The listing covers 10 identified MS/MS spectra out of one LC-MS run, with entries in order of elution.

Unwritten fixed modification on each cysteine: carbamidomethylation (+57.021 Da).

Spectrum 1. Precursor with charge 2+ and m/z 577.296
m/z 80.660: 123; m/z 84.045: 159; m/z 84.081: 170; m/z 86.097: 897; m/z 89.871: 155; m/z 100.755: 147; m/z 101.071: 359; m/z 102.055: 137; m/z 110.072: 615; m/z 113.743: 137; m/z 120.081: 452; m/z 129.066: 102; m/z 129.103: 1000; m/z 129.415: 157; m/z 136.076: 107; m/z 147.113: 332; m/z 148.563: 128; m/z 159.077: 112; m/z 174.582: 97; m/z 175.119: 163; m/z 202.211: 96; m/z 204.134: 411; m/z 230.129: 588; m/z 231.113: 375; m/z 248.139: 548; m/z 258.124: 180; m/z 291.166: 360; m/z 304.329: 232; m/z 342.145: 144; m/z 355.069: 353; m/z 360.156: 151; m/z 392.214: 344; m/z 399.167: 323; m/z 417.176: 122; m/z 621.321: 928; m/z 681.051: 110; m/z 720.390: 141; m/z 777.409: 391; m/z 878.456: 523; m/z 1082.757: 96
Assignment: QFTGVTQTSGK (prob. 99%)
Molecular formula: C49H80N14O18
Observed mass: 1152.577 Da
Identified fragments:
m/z 80.660: 123 "?"; m/z 84.045: 159 "imm Q-NH3"; m/z 84.081: 170 "imm K-NH3"; m/z 86.097: 897 "?"; m/z 89.871: 155 "?"; m/z 100.755: 147 "?"; m/z 101.071: 359 "a1"; m/z 102.055: 137 "?"; m/z 110.072: 615 "?"; m/z 113.743: 137 "?"; m/z 120.081: 452 "imm F"; m/z 129.066: 102 "?"; m/z 129.103: 1000 "y1-H2O"; m/z 129.415: 157 "?"; m/z 136.076: 107 "?"; m/z 147.113: 332 "y1"; m/z 148.563: 128 "?"; m/z 159.077: 112 "TG internal"; m/z 174.582: 97 "?"; m/z 175.119: 163 "?"; m/z 202.211: 96 "?"; m/z 204.134: 411 "y2"; m/z 230.129: 588 "?"; m/z 231.113: 375 "?"; m/z 248.139: 548 "a2"; m/z 258.124: 180 "b2-H2O"; m/z 291.166: 360 "y3"; m/z 304.329: 232 "?"; m/z 342.145: 144 "?"; m/z 355.069: 353 "?"; m/z 360.156: 151 "b3-NH3"; m/z 392.214: 344 "y4"; m/z 399.167: 323 "?"; m/z 417.176: 122 "b4-NH3"; m/z 621.321: 928 "y6"; m/z 681.051: 110 "?"; m/z 720.390: 141 "y7"; m/z 777.409: 391 "y8"; m/z 878.456: 523 "y9"; m/z 1082.757: 96 "?"

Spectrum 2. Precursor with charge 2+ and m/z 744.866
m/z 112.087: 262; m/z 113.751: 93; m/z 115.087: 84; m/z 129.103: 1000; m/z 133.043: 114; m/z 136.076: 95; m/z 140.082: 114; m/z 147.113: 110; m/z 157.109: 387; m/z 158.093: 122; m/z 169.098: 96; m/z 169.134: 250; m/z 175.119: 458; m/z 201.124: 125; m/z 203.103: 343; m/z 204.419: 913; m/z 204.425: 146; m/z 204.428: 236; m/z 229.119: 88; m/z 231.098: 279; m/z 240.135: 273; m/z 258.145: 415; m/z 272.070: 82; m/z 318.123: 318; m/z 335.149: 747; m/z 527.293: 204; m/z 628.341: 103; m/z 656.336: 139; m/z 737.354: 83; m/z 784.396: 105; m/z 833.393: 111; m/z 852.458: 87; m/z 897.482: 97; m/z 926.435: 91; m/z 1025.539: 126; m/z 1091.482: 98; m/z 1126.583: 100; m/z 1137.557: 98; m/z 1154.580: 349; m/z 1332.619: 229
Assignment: RQIEEQLQECR (prob. 99%)
Molecular formula: C59H101N21O22S
Observed mass: 1487.717 Da
Identified fragments:
m/z 112.087: 262 "imm R-NH3"; m/z 113.751: 93 "?"; m/z 115.087: 84 "?"; m/z 129.103: 1000 "?"; m/z 133.043: 114 "imm C(cam)"; m/z 136.076: 95 "?"; m/z 140.082: 114 "?"; m/z 147.113: 110 "?"; m/z 157.109: 387 "y1-H2O"; m/z 158.093: 122 "y1-NH3"; m/z 169.098: 96 "?"; m/z 169.134: 250 "?"; m/z 175.119: 458 "y1"; m/z 201.124: 125 "?"; m/z 203.103: 343 "?"; m/z 204.419: 913 "?"; m/z 204.425: 146 "?"; m/z 204.428: 236 "?"; m/z 229.119: 88 "?"; m/z 231.098: 279 "?"; m/z 240.135: 273 "?"; m/z 258.145: 415 "?"; m/z 272.070: 82 "?"; m/z 318.123: 318 "y2-NH3"; m/z 335.149: 747 "y2"; m/z 527.293: 204 "b4"; m/z 628.341: 103 "a5"; m/z 656.336: 139 "b5"; m/z 737.354: 83 "?"; m/z 784.396: 105 "b6"; m/z 833.393: 111 "y6"; m/z 852.458: 87 "?"; m/z 897.482: 97 "b7"; m/z 926.435: 91 "?"; m/z 1025.539: 126 "b8"; m/z 1091.482: 98 "y8"; m/z 1126.583: 100 "a9"; m/z 1137.557: 98 "b9-NH3"; m/z 1154.580: 349 "b9"; m/z 1332.619: 229 "y10"

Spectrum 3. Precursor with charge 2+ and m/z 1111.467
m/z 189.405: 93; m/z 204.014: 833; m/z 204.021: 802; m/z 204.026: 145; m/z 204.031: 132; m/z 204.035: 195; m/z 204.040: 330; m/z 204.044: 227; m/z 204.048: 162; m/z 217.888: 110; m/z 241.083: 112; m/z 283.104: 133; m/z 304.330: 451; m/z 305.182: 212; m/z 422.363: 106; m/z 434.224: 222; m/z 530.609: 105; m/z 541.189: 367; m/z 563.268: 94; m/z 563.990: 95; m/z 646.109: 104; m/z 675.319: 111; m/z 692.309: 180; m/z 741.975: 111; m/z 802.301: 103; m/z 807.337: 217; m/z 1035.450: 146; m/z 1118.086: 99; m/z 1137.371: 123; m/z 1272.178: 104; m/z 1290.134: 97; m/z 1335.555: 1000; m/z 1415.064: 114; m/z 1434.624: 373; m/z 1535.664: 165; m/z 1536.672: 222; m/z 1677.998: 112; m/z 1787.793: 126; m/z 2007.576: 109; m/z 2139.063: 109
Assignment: GAEGNEETVGQDEVDEEESAK (prob. 90%)
Molecular formula: C87H136N24O44
Observed mass: 2220.919 Da
Identified fragments:
m/z 189.405: 93 "?"; m/z 204.014: 833 "?"; m/z 204.021: 802 "?"; m/z 204.026: 145 "?"; m/z 204.031: 132 "?"; m/z 204.035: 195 "?"; m/z 204.040: 330 "?"; m/z 204.044: 227 "?"; m/z 204.048: 162 "?"; m/z 217.888: 110 "?"; m/z 241.083: 112 "?"; m/z 283.104: 133 "?"; m/z 304.330: 451 "?"; m/z 305.182: 212 "y3"; m/z 422.363: 106 "?"; m/z 434.224: 222 "y4"; m/z 530.609: 105 "?"; m/z 541.189: 367 "b6-NH3"; m/z 563.268: 94 "y5"; m/z 563.990: 95 "?"; m/z 646.109: 104 "?"; m/z 675.319: 111 "?"; m/z 692.309: 180 "y6"; m/z 741.975: 111 "?"; m/z 802.301: 103 "?"; m/z 807.337: 217 "y7"; m/z 1035.450: 146 "y9"; m/z 1118.086: 99 "?"; m/z 1137.371: 123 "?"; m/z 1272.178: 104 "?"; m/z 1290.134: 97 "?"; m/z 1335.555: 1000 "y12"; m/z 1415.064: 114 "?"; m/z 1434.624: 373 "y13"; m/z 1535.664: 165 "y14"; m/z 1536.672: 222 "y14+i"; m/z 1677.998: 112 "?"; m/z 1787.793: 126 "?"; m/z 2007.576: 109 "?"; m/z 2139.063: 109 "?"

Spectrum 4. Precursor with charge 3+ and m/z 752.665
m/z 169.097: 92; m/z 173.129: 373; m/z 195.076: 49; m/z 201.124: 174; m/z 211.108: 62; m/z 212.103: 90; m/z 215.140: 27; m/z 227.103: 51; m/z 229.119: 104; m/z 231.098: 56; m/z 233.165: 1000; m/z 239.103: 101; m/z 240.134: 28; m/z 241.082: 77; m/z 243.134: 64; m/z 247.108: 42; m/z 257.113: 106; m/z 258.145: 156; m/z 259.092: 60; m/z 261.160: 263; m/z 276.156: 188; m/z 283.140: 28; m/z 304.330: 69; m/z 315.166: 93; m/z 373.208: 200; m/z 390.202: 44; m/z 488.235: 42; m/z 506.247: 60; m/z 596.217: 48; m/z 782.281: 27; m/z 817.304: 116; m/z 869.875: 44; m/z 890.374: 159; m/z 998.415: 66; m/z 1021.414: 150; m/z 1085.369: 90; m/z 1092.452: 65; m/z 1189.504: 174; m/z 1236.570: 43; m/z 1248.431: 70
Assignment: FLEEADDEASEREQTTEEK (prob. 90%)
Molecular formula: C92H142N24O42
Observed mass: 2254.973 Da
Identified fragments:
m/z 169.097: 92 "?"; m/z 173.129: 373 "?"; m/z 195.076: 49 "?"; m/z 201.124: 174 "?"; m/z 211.108: 62 "?"; m/z 212.103: 90 "?"; m/z 215.140: 27 "?"; m/z 227.103: 51 "?"; m/z 229.119: 104 "?"; m/z 231.098: 56 "?"; m/z 233.165: 1000 "a2"; m/z 239.103: 101 "?"; m/z 240.134: 28 "?"; m/z 241.082: 77 "?"; m/z 243.134: 64 "?"; m/z 247.108: 42 "?"; m/z 257.113: 106 "?"; m/z 258.145: 156 "y2-H2O"; m/z 259.092: 60 "?"; m/z 261.160: 263 "b2"; m/z 276.156: 188 "y2"; m/z 283.140: 28 "?"; m/z 304.330: 69 "?"; m/z 315.166: 93 "?"; m/z 373.208: 200 "?"; m/z 390.202: 44 "b3"; m/z 488.235: 42 "y4-H2O"; m/z 506.247: 60 "y4"; m/z 596.217: 48 "?"; m/z 782.281: 27 "?"; m/z 817.304: 116 "?"; m/z 869.875: 44 "?"; m/z 890.374: 159 "?"; m/z 998.415: 66 "y17^2"; m/z 1021.414: 150 "?"; m/z 1085.369: 90 "?"; m/z 1092.452: 65 "?"; m/z 1189.504: 174 "?"; m/z 1236.570: 43 "y10"; m/z 1248.431: 70 "?"

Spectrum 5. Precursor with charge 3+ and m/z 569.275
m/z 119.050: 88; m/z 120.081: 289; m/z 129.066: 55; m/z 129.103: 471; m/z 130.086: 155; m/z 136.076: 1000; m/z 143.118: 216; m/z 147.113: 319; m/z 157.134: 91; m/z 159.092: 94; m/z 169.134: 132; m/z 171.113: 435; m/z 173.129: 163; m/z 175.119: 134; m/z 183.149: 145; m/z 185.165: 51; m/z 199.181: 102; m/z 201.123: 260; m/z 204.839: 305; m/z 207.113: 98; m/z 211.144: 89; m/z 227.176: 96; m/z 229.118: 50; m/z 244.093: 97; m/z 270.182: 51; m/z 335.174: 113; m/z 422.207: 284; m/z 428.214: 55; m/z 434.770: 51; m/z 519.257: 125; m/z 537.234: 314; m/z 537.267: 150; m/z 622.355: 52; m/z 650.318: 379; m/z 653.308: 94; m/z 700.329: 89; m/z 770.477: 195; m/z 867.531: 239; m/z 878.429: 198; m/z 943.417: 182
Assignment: KFSSSYQDLLDSGMK (prob. 99%)
Molecular formula: C74H116N18O26S
Observed mass: 1704.803 Da
Identified fragments:
m/z 119.050: 88 "?"; m/z 120.081: 289 "imm F"; m/z 129.066: 55 "?"; m/z 129.103: 471 "y1-H2O"; m/z 130.086: 155 "y1-NH3"; m/z 136.076: 1000 "imm Y"; m/z 143.118: 216 "?"; m/z 147.113: 319 "y1"; m/z 157.134: 91 "?"; m/z 159.092: 94 "?"; m/z 169.134: 132 "?"; m/z 171.113: 435 "?"; m/z 173.129: 163 "?"; m/z 175.119: 134 "?"; m/z 183.149: 145 "?"; m/z 185.165: 51 "?"; m/z 199.181: 102 "LL-CO internal"; m/z 201.123: 260 "DL-CO internal"; m/z 204.839: 305 "?"; m/z 207.113: 98 "?"; m/z 211.144: 89 "?"; m/z 227.176: 96 "LL internal"; m/z 229.118: 50 "DL internal"; m/z 244.093: 97 "QD internal"; m/z 270.182: 51 "?"; m/z 335.174: 113 "y3"; m/z 422.207: 284 "y4"; m/z 428.214: 55 "?"; m/z 434.770: 51 "?"; m/z 519.257: 125 "b5-H2O"; m/z 537.234: 314 "y5"; m/z 537.267: 150 "b5"; m/z 622.355: 52 "?"; m/z 650.318: 379 "y6"; m/z 653.308: 94 "?"; m/z 700.329: 89 "b6"; m/z 770.477: 195 "?"; m/z 867.531: 239 "?"; m/z 878.429: 198 "y8"; m/z 943.417: 182 "b8"

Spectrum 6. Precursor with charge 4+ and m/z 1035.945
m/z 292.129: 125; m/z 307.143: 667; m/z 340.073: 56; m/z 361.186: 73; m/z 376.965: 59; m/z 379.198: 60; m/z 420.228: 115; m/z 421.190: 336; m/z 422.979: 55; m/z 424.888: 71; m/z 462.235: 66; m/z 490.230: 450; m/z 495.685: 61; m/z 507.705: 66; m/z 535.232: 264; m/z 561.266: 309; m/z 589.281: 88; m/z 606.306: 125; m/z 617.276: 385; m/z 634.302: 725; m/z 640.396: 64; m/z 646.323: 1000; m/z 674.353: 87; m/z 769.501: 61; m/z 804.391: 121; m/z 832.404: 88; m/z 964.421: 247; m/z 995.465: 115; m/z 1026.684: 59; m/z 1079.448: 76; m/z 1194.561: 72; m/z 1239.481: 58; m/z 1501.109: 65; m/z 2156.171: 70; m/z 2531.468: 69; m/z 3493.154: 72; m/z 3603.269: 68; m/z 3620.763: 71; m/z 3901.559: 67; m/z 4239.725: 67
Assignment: CLFNVPTYQALNSYCGNGIREEGEECDCGTPEICK (prob. 90%)
Molecular formula: C171H262N48O62S5
Observed mass: 4139.751 Da
Identified fragments:
m/z 292.129: 125 "YQ internal"; m/z 307.143: 667 "y2"; m/z 340.073: 56 "?"; m/z 361.186: 73 "FNV internal"; m/z 376.965: 59 "?"; m/z 379.198: 60 "?"; m/z 420.228: 115 "y3"; m/z 421.190: 336 "b3"; m/z 422.979: 55 "?"; m/z 424.888: 71 "?"; m/z 462.235: 66 "?"; m/z 490.230: 450 "PTYQ internal"; m/z 495.685: 61 "?"; m/z 507.705: 66 "?"; m/z 535.232: 264 "b4"; m/z 561.266: 309 "PTYQA internal"; m/z 589.281: 88 "?"; m/z 606.306: 125 "a5"; m/z 617.276: 385 "b5-NH3"; m/z 634.302: 725 "b5"; m/z 640.396: 64 "?"; m/z 646.323: 1000 "y5"; m/z 674.353: 87 "PTYQAL internal"; m/z 769.501: 61 "?"; m/z 804.391: 121 "y7"; m/z 832.404: 88 "b7"; m/z 964.421: 247 "y8"; m/z 995.465: 115 "b8"; m/z 1026.684: 59 "?"; m/z 1079.448: 76 "y9"; m/z 1194.561: 72 "b10"; m/z 1239.481: 58 "y10"; m/z 1501.109: 65 "y26-NH3^2"; m/z 2156.171: 70 "?"; m/z 2531.468: 69 "?"; m/z 3493.154: 72 "?"; m/z 3603.269: 68 "?"; m/z 3620.763: 71 "?"; m/z 3901.559: 67 "?"; m/z 4239.725: 67 "?"

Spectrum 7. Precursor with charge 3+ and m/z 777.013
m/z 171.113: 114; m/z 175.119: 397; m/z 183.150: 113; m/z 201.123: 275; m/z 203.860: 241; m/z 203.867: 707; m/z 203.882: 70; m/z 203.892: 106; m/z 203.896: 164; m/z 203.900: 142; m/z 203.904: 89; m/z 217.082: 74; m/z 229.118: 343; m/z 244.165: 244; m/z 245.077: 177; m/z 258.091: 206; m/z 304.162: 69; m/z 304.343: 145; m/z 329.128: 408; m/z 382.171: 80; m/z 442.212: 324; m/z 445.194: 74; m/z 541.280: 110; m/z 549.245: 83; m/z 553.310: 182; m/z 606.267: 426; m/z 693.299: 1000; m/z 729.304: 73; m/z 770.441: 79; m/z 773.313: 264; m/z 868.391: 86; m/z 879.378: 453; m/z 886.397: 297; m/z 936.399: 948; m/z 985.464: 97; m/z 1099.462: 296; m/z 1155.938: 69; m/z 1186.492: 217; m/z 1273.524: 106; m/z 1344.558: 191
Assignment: LDESPCALVASSYGWSGNMER (prob. 99%)
Molecular formula: C98H149N27O35S2
Observed mass: 2328.017 Da
Identified fragments:
m/z 171.113: 114 "VA internal"; m/z 175.119: 397 "y1"; m/z 183.150: 113 "?"; m/z 201.123: 275 "a2"; m/z 203.860: 241 "?"; m/z 203.867: 707 "?"; m/z 203.882: 70 "?"; m/z 203.892: 106 "?"; m/z 203.896: 164 "?"; m/z 203.900: 142 "?"; m/z 203.904: 89 "?"; m/z 217.082: 74 "ES internal"; m/z 229.118: 343 "b2"; m/z 244.165: 244 "?"; m/z 245.077: 177 "DE internal"; m/z 258.091: 206 "PC internal"; m/z 304.162: 69 "y2"; m/z 304.343: 145 "?"; m/z 329.128: 408 "PCA internal"; m/z 382.171: 80 "?"; m/z 442.212: 324 "PCAL internal"; m/z 445.194: 74 "b4"; m/z 541.280: 110 "PCALV internal"; m/z 549.245: 83 "y4"; m/z 553.310: 182 "?"; m/z 606.267: 426 "y5"; m/z 693.299: 1000 "y6"; m/z 729.304: 73 "?"; m/z 770.441: 79 "?"; m/z 773.313: 264 "b7"; m/z 868.391: 86 "b8-H2O"; m/z 879.378: 453 "y7"; m/z 886.397: 297 "b8"; m/z 936.399: 948 "y8"; m/z 985.464: 97 "b9"; m/z 1099.462: 296 "y9"; m/z 1155.938: 69 "?"; m/z 1186.492: 217 "y10"; m/z 1273.524: 106 "y11"; m/z 1344.558: 191 "y12"

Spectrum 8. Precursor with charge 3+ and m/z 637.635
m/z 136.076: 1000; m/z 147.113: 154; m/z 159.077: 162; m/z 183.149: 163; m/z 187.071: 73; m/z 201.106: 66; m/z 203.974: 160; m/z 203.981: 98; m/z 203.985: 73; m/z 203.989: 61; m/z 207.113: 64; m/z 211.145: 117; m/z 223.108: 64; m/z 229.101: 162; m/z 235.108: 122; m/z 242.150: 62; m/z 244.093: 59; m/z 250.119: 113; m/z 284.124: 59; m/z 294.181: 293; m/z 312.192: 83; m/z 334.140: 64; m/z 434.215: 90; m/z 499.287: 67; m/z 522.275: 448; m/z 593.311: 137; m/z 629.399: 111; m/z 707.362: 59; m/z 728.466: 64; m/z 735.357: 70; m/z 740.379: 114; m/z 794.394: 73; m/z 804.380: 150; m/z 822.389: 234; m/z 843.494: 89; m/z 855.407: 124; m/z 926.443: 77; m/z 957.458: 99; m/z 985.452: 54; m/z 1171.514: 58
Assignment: NYRPGFSYADFAPMFK (prob. 99%)
Molecular formula: C91H123N21O23S
Observed mass: 1909.883 Da
Identified fragments:
m/z 136.076: 1000 "imm Y"; m/z 147.113: 154 "y1"; m/z 159.077: 162 "AD-CO internal"; m/z 183.149: 163 "?"; m/z 187.071: 73 "AD internal"; m/z 201.106: 66 "PM-CO internal"; m/z 203.974: 160 "?"; m/z 203.981: 98 "?"; m/z 203.985: 73 "?"; m/z 203.989: 61 "?"; m/z 207.113: 64 "FS-CO internal"; m/z 211.145: 117 "?"; m/z 223.108: 64 "?"; m/z 229.101: 162 "PM internal"; m/z 235.108: 122 "FS internal"; m/z 242.150: 62 "?"; m/z 244.093: 59 "?"; m/z 250.119: 113 "a2"; m/z 284.124: 59 "?"; m/z 294.181: 293 "y2"; m/z 312.192: 83 "?"; m/z 334.140: 64 "ADF internal"; m/z 434.215: 90 "b3"; m/z 499.287: 67 "?"; m/z 522.275: 448 "y4"; m/z 593.311: 137 "y5"; m/z 629.399: 111 "?"; m/z 707.362: 59 "a6"; m/z 728.466: 64 "?"; m/z 735.357: 70 "b6"; m/z 740.379: 114 "y6"; m/z 794.394: 73 "a7"; m/z 804.380: 150 "b7-H2O"; m/z 822.389: 234 "b7"; m/z 843.494: 89 "?"; m/z 855.407: 124 "y7"; m/z 926.443: 77 "y8"; m/z 957.458: 99 "a8"; m/z 985.452: 54 "b8"; m/z 1171.514: 58 "b10"

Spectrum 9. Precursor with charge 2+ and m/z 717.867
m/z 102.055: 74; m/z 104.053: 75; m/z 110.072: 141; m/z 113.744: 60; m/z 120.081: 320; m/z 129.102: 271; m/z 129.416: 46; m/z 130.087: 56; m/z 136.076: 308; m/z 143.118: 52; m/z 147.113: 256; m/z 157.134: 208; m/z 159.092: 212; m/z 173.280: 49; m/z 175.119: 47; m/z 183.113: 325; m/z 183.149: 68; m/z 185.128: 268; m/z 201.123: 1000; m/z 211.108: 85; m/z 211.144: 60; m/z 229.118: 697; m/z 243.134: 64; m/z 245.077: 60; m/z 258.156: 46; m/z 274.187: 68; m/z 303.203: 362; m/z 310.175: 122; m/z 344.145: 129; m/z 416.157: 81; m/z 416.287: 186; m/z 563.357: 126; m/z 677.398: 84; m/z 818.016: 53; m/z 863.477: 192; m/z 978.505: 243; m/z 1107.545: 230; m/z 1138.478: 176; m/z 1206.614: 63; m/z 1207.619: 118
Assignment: EVVEDWNFLGVK (prob. 99%)
Molecular formula: C67H99N15O20
Observed mass: 1433.719 Da
Identified fragments:
m/z 102.055: 74 "a1"; m/z 104.053: 75 "?"; m/z 110.072: 141 "?"; m/z 113.744: 60 "?"; m/z 120.081: 320 "imm F"; m/z 129.102: 271 "y1-H2O"; m/z 129.416: 46 "?"; m/z 130.087: 56 "y1-NH3"; m/z 136.076: 308 "?"; m/z 143.118: 52 "?"; m/z 147.113: 256 "y1"; m/z 157.134: 208 "?"; m/z 159.092: 212 "imm W"; m/z 173.280: 49 "?"; m/z 175.119: 47 "?"; m/z 183.113: 325 "?"; m/z 183.149: 68 "?"; m/z 185.128: 268 "?"; m/z 201.123: 1000 "a2"; m/z 211.108: 85 "b2-H2O"; m/z 211.144: 60 "?"; m/z 229.118: 697 "b2"; m/z 243.134: 64 "?"; m/z 245.077: 60 "ED internal"; m/z 258.156: 46 "?"; m/z 274.187: 68 "?"; m/z 303.203: 362 "y3"; m/z 310.175: 122 "b3-H2O"; m/z 344.145: 129 "VED internal"; m/z 416.157: 81 "DWN internal"; m/z 416.287: 186 "y4"; m/z 563.357: 126 "y5"; m/z 677.398: 84 "y6"; m/z 818.016: 53 "?"; m/z 863.477: 192 "y7"; m/z 978.505: 243 "y8"; m/z 1107.545: 230 "y9"; m/z 1138.478: 176 "?"; m/z 1206.614: 63 "y10"; m/z 1207.619: 118 "?"

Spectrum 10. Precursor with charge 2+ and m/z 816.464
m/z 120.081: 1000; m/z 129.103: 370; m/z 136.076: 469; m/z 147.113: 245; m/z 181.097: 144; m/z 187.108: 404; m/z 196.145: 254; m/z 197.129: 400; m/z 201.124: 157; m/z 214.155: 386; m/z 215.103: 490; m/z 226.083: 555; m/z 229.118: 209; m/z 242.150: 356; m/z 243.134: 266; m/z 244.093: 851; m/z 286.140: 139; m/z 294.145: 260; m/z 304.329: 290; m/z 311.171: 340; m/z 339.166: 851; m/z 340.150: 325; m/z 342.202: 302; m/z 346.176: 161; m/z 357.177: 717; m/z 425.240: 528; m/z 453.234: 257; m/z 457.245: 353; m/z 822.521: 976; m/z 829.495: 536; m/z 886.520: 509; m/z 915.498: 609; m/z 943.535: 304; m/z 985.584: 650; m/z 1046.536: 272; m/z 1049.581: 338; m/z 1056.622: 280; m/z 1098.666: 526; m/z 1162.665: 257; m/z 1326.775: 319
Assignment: QLDILYPM[Oxidation]ILAVAR (prob. 90%)
Molecular formula: C75H126N18O20S
Observed mass: 1630.913 Da
Identified fragments:
m/z 120.081: 1000 "?"; m/z 129.103: 370 "?"; m/z 136.076: 469 "imm Y"; m/z 147.113: 245 "?"; m/z 181.097: 144 "?"; m/z 187.108: 404 "?"; m/z 196.145: 254 "?"; m/z 197.129: 400 "?"; m/z 201.124: 157 "?"; m/z 214.155: 386 "a2"; m/z 215.103: 490 "?"; m/z 226.083: 555 "?"; m/z 229.118: 209 "?"; m/z 242.150: 356 "b2"; m/z 243.134: 266 "?"; m/z 244.093: 851 "?"; m/z 286.140: 139 "?"; m/z 294.145: 260 "?"; m/z 304.329: 290 "?"; m/z 311.171: 340 "?"; m/z 339.166: 851 "b3-H2O"; m/z 340.150: 325 "b3-NH3"; m/z 342.202: 302 "LDI internal"; m/z 346.176: 161 "?"; m/z 357.177: 717 "b3"; m/z 425.240: 528 "?"; m/z 453.234: 257 "b4-NH3"; m/z 457.245: 353 "?"; m/z 822.521: 976 "y8-CH4SO"; m/z 829.495: 536 "?"; m/z 886.520: 509 "y8"; m/z 915.498: 609 "?"; m/z 943.535: 304 "?"; m/z 985.584: 650 "y9-CH4SO"; m/z 1046.536: 272 "?"; m/z 1049.581: 338 "y9"; m/z 1056.622: 280 "?"; m/z 1098.666: 526 "y10-CH4SO"; m/z 1162.665: 257 "y10"; m/z 1326.775: 319 "y12-CH4SO"

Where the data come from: Peptides were generated by digestion with trypsin. Measurements were performed with Q Exactive as the instrument.